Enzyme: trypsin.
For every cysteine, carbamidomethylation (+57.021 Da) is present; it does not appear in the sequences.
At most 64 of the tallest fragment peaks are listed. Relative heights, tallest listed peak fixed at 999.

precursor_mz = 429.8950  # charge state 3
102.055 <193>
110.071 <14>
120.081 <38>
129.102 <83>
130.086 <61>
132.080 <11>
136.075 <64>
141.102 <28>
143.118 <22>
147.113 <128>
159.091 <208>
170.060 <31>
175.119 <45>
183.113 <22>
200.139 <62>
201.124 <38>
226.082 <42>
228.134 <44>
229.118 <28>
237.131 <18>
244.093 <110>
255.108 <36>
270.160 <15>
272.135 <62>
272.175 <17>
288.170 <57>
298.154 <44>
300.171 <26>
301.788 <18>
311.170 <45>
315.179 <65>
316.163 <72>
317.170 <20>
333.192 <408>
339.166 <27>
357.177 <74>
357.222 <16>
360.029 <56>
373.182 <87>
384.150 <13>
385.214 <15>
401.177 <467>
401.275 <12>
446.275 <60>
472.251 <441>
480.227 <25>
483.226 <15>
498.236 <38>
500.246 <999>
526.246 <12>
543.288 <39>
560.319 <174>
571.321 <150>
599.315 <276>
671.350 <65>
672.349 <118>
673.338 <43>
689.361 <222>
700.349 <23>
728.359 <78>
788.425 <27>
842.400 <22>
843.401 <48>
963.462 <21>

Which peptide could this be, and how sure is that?
DREVVENIWK (confidence 99%)

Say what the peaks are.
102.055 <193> imm(E)
110.071 <14> ?
120.081 <38> ?
129.102 <83> y1-H2O
130.086 <61> y1-NH3
132.080 <11> ?
136.075 <64> ?
141.102 <28> ?
143.118 <22> ?
147.113 <128> y1
159.091 <208> imm(W)
170.060 <31> ?
175.119 <45> ?
183.113 <22> ?
200.139 <62> int NI-CO
201.124 <38> int EV-CO
226.082 <42> int EN-H2O
228.134 <44> int NI
229.118 <28> int EV
237.131 <18> ?
244.093 <110> int EN
255.108 <36> b2-NH3
270.160 <15> ?
272.135 <62> b2
272.175 <17> int IW-CO
288.170 <57> ?
298.154 <44> ?
300.171 <26> int IW
301.788 <18> ?
311.170 <45> ?
315.179 <65> y2-H2O
316.163 <72> y2-NH3
317.170 <20> ?
333.192 <408> y2
339.166 <27> int ENI-H2O
357.177 <74> int ENI
357.222 <16> ?
360.029 <56> ?
373.182 <87> a3
384.150 <13> b3-NH3
385.214 <15> ?
401.177 <467> b3
401.275 <12> ?
446.275 <60> y3
472.251 <441> a4
480.227 <25> ?
483.226 <15> ?
498.236 <38> ?
500.246 <999> b4
526.246 <12> ?
543.288 <39> y4-NH3
560.319 <174> y4
571.321 <150> a5
599.315 <276> b5
671.350 <65> y5-H2O
672.349 <118> ?
673.338 <43> ?
689.361 <222> y5
700.349 <23> ?
728.359 <78> b6
788.425 <27> y6
842.400 <22> b7
843.401 <48> ?
963.462 <21> ?

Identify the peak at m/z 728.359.
m/z 728.359 is assigned as b6, that is, the first 6 residues (DREVVE), charge 1+.

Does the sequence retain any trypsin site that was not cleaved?
1 altogether: after R2.

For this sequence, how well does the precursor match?
Theoretical m/z = 429.8946, thus error = +1.0 ppm.